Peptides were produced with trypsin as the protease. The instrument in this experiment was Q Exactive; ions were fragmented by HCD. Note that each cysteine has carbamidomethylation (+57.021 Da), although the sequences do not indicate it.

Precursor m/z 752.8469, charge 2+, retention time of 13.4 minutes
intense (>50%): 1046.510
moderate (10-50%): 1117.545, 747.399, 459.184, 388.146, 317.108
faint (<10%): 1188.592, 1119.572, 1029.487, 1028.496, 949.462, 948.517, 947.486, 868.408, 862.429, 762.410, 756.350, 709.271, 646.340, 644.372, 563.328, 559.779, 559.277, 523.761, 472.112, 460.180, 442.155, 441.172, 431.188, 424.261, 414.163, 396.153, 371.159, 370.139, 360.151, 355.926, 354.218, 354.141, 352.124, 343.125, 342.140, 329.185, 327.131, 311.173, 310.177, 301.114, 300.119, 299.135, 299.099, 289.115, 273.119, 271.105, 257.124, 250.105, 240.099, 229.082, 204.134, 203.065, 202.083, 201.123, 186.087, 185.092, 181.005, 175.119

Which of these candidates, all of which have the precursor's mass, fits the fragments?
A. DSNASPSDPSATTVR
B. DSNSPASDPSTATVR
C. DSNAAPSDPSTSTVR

(C)
The matched b and y ions number 7 for A, 4 for B and 13 for C.

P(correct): 99%
Peak identities: 175.119 y1; 185.092 internal PS; 186.087 internal NA; 201.123 internal TV; 202.083 internal SN; 203.065 b2; 257.124 internal NAA; 273.119 internal SNA; 289.115 a3; 299.099 b3-H2O; 300.119 internal PSD; 317.108 b3; 360.151 a4; 370.139 b4-H2O; 371.159 internal APSD; 388.146 b4; 431.188 a5; 441.172 b5-H2O; 442.155 b5-NH3; 459.184 b5; 523.761 y10^2; 559.277 y11^2; 559.779 y11^2 M+1; 747.399 y7; 862.429 y8; 949.462 y9; 1028.496 y10-H2O; 1029.487 y10-NH3; 1046.510 y10; 1117.545 y11; 1188.592 y12